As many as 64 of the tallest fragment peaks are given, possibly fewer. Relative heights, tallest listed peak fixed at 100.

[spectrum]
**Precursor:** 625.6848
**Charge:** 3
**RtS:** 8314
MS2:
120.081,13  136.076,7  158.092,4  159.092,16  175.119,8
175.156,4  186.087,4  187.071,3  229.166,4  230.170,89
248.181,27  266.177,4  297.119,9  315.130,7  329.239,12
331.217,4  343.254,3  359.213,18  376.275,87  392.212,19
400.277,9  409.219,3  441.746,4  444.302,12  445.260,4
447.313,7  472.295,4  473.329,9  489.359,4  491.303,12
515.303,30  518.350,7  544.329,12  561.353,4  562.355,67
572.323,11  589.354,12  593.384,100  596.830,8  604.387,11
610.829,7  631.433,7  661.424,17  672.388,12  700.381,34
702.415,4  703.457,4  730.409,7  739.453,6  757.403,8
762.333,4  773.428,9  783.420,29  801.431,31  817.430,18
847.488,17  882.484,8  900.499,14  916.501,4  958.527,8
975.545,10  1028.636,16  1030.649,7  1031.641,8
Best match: [TMT6plex]-VADGQTVQGEVWK[TMT6plex]
How sure: 99%
Modifications: a TMT 6/10/11-plex tag on the N-terminus and a TMT 6/10/11-plex tag on K13
Calculated mass: 1874.0304 Da
Precursor error: +1.2 ppm
Backbone bonds with an ion: 11 of 12
Species: Homo sapiens
Peak assignments:
* 230.170 = tag ion
* 376.275 = y1
* 562.355 = y2
* 700.381 = b5
* 801.431 = b6
* 515.303 = b3
* 783.420 = b6-H2O
* 847.488 = y5
* 661.424 = y3
* 159.092 = imm W
* 900.499 = b7
* 329.239 = b1
* 544.329 = a4
* 672.388 = a5
* 572.323 = b4
* 975.545 = y6
* 400.277 = b2
* 297.119 = int. QGE-H2O
* 958.527 = y6-NH3
* 882.484 = b7-H2O
* 315.130 = int. QGE
* 186.087 = int. GQ
* 158.092 = int. GQ-CO
* 331.217 = y3^2
* 187.071 = int. AD

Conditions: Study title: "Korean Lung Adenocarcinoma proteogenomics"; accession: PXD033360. Organism(s): Homo sapiens. Conditions of this sample: material: lung tissue; clinical group: never-smoker lung adenocarcinoma without EGFR or ALK alteration; extract: tryptic peptides, high-pH reversed-phase fraction, global proteome; fraction: 11. Proteins were subjected to digestion with trypsin. Fragmentation was carried out by HCD, with Q Exactive as the instrument.